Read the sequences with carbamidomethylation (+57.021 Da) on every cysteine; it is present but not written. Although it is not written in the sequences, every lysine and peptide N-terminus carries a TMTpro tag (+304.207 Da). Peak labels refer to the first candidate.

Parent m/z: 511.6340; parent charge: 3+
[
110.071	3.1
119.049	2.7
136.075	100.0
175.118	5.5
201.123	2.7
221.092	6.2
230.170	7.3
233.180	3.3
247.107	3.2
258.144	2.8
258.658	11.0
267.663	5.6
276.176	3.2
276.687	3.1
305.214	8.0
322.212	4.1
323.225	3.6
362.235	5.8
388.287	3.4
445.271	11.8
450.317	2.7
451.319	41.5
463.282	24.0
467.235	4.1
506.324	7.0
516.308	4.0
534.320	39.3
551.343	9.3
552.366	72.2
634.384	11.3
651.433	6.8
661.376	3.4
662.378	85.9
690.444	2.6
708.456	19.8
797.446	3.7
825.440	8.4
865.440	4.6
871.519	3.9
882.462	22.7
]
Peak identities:
451.319 → y1
552.366 → y2
276.687 → y2++
651.433 → y3
708.456 → y4
871.519 → y5
362.235 → b1
463.282 → b2
534.320 → b3
662.378 → b4
825.440 → b5
882.462 → b6
690.444 → y4-H2O
445.271 → b2-H2O
516.308 → b3-H2O
865.440 → b6-NH3
506.324 → a3
634.384 → a4
797.446 → a5
201.123 → int. VT
221.092 → int. YG
258.144 → int. GVT
136.075 → immonium Y
305.214 → tag ion
Assignment: GTAQYGVTK - 99%
Elemental formula: C56[13C]14H115N13[15N]4O20
Mass error: -3.5 ppm
Bonds covered: 8 of 8
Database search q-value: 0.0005
Protein: Cathepsin F (CTSF, Q9UBX1)
Position in protein: 227-235

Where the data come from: Sample from Homo sapiens. Digestion enzyme: trypsin. Which instrument and fragmentation? Orbitrap Exploris 480 and HCD.